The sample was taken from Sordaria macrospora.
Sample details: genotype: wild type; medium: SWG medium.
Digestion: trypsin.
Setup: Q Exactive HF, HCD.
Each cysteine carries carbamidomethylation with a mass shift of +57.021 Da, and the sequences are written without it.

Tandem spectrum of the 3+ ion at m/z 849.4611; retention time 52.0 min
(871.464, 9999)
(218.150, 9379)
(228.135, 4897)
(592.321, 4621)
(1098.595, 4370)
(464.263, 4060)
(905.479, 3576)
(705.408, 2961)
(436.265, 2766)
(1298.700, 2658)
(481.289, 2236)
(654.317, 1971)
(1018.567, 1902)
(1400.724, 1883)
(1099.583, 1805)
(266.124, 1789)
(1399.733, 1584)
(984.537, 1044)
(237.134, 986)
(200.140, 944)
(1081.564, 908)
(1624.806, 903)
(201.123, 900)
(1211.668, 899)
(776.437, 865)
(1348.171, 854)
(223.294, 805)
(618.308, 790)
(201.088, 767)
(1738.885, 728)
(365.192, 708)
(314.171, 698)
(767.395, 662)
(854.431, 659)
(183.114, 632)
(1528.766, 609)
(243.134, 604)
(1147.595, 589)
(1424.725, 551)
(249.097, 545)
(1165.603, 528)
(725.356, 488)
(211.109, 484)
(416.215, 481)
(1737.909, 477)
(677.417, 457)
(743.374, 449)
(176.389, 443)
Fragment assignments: 218.150 (y2+), 618.308 (y6+), 871.464 (y8+), 984.537 (y9+), 1098.595 (y10+), 1211.668 (y11+), 1298.700 (y12+), 1399.733 (y13+), 228.135 (b2+), 464.263 (b4+), 592.321 (b5+), 705.408 (b6+), 776.437 (b7+), 905.479 (b8+), 1018.567 (b9+), 1147.595 (b10+), 201.123 (y2-NH3+), 854.431 (y8-NH3+), 1081.564 (y10-NH3+), 211.109 (b2-NH3+), 200.140 (a2+), 436.265 (a4+), 201.088 (internal-AE), 237.134 (internal-VH), 243.134 (internal-EL), 266.124 (internal-HQ), 314.171 (internal-IAE), 365.192 (internal-VHQ), 416.215 (internal-TSLN), 481.289 (internal-NIPR), 654.317 (internal-PRPTSD)
Top hit: LNVHQIAELETSLNIPRPTSDAK - 0.99
Formula: C110H184N32O37
Precursor mass error: +4.5 ppm
Explained intensity: 85%
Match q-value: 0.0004
From protein: Alanine--tRNA ligase (ALA1, A0A8S8ZG11)
Protein positions: 612-634